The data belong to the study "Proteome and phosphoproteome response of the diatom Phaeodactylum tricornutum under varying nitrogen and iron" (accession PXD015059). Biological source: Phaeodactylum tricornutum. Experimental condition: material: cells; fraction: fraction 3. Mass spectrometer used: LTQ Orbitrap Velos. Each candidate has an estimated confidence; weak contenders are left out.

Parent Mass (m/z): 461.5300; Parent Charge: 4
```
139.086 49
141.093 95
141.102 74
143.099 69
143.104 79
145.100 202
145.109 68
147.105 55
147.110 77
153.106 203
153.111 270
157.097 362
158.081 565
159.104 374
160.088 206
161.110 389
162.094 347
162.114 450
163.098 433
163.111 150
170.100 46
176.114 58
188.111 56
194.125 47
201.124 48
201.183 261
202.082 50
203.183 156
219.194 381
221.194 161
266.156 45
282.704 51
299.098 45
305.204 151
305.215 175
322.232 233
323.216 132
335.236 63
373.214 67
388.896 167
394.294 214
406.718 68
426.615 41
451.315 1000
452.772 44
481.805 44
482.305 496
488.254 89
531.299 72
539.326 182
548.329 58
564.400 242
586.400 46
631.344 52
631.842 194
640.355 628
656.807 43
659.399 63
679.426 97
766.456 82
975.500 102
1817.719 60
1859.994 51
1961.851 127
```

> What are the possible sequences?
[+304.2054]-PEK[+304.2054]NSDIK[+304.2054] (high)

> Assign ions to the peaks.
{"451.32": "y1", "564.40": "y2", "282.70": "y2(2+)", "679.43": "y3", "766.46": "y4", "531.30": "b2", "482.31": "b3(2+)", "539.33": "b4(2+)", "640.36": "b6(2+)", "631.34": "b6-18(2+)", "631.84": "b6-17(2+)", "305.22": "tag ion"}

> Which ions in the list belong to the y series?
y1, y2, y3 and y4.

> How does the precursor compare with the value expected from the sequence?
The calculated m/z is 461.5317, so the error is -3.8 ppm.

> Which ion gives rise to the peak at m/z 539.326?
The signal at m/z 539.326 corresponds to b4(2+), namely the first 4 residues (PEKN), charge 2+.

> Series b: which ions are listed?
b2, b3, b4 and b6.